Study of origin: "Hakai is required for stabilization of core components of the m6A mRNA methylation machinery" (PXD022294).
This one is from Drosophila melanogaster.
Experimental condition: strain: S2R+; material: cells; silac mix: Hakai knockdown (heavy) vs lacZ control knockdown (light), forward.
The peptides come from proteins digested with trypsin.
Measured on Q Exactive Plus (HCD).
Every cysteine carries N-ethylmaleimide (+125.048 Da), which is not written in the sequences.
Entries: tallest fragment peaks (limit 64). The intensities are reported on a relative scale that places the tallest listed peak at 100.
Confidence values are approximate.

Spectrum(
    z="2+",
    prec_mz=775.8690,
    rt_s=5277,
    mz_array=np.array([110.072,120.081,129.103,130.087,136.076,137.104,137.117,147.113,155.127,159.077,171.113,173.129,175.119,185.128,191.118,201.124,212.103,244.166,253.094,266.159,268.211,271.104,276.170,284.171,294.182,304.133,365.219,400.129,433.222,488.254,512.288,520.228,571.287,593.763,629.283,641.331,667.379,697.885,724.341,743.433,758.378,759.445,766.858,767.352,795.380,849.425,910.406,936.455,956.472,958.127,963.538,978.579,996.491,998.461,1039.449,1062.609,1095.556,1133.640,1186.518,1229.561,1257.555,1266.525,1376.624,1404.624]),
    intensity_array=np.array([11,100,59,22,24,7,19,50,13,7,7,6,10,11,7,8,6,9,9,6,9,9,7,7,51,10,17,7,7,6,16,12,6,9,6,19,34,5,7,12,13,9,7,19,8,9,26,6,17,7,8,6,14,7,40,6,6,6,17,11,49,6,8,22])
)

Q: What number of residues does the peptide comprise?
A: Length: 12 residues.

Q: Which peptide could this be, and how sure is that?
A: RFEYQADEFAFK
Est. probability: 0.99
Also possible: none

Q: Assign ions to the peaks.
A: 147.113 = y(1), 294.182 = y(2), 365.219 = y(3), 512.288 = y(4), 641.331 = y(5), 433.222 = b(3), 724.341 = b(5), 795.380 = b(6), 910.406 = b(7), 1039.449 = b(8), 520.228 = b(8)++, 1186.518 = b(9), 593.763 = b(9)++, 1257.555 = b(10), 629.283 = b(10)++, 1404.624 = b(11), 129.103 = y(1)-H2O, 130.087 = y(1)-NH3, 276.170 = y(2)-H2O, 1229.561 = y(10)-H2O, 1376.624 = y(11)-H2O, 766.858 = parent-H2O++, 767.352 = parent-NH3++, 120.081 = imm. F, 136.076 = imm. Y

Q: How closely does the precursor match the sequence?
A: Theory gives m/z 775.8673; the error is then +2.1 ppm.

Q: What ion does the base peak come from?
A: The signal at m/z 120.081 is annotated imm. F: the immonium ion of phenylalanine.

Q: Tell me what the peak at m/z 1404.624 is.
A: The annotation at m/z 1404.624 is b(11), which stands for the first 11 residues (RFEYQADEFAF), charge 1+.

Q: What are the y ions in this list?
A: y1, y2, y3, y4 and y5.